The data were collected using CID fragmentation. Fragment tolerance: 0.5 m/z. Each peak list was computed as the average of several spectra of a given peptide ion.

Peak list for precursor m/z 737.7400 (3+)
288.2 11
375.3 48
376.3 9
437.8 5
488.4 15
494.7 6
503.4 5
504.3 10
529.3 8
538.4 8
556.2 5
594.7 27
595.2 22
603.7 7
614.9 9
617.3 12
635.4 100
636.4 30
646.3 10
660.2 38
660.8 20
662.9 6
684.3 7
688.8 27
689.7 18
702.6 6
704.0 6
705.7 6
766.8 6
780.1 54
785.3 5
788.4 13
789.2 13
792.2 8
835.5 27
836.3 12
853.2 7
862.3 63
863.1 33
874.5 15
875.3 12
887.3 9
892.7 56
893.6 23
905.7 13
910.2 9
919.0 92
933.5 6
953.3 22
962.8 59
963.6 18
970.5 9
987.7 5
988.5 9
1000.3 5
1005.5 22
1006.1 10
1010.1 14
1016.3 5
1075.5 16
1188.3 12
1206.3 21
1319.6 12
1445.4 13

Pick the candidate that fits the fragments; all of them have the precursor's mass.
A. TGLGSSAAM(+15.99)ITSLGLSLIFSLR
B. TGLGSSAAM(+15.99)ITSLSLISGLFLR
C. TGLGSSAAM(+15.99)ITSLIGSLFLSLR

C
Matched fragment ions of the b and y series: 12 for A, 10 for B and 15 for C.

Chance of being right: 99%
Assignments: 288.2 y2 | 375.3 y3 | 488.4 y4 | 635.4 y5 | 835.5 y7 | 892.7 y8 | 1005.5 y9 | 970.5 y19++ | 792.2 b9 | 905.7 b10 | 1319.6 b14 | 660.2 b14++ | 688.8 b15++ | 789.2 b17++ | 862.3 b18++ | 919.0 b19++ | 962.8 b20++ | 874.5 y8-H2O | 987.7 y9-H2O | 556.2 b7-H2O | 887.3 b10-H2O | 1075.5 b12-H2O | 538.4 b12-H2O++ | 780.1 b17-H2O++ | 910.2 b19-H2O++ | 1010.1 b21-H2O++ | 617.3 y5-H2O or a8 | 988.5 b11-H2O or y9-NH3 | 376.3 y3 isotope | 636.4 y5 isotope | 893.6 y8 isotope